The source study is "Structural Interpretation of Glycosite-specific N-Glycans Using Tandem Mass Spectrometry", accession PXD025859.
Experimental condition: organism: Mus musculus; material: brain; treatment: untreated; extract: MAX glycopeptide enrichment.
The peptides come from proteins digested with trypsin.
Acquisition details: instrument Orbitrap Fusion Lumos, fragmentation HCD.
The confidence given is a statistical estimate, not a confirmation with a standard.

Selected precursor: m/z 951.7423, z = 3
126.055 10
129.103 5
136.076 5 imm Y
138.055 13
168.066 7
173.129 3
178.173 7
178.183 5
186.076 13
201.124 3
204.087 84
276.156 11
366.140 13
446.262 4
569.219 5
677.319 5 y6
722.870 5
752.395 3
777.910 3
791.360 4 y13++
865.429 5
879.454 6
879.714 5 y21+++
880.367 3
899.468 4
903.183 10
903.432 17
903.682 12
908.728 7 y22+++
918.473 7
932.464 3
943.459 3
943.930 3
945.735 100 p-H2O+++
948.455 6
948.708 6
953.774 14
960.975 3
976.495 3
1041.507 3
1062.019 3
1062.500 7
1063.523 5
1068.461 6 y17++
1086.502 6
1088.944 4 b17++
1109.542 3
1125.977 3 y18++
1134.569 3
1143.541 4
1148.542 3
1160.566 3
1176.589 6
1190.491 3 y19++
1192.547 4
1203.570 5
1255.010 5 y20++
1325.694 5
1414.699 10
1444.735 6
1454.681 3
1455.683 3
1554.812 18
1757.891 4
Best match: ESKEEDFYEDLDRFEEN[+0.9840]GTQESR (0.40)
Neutral mass: 2852.205 Da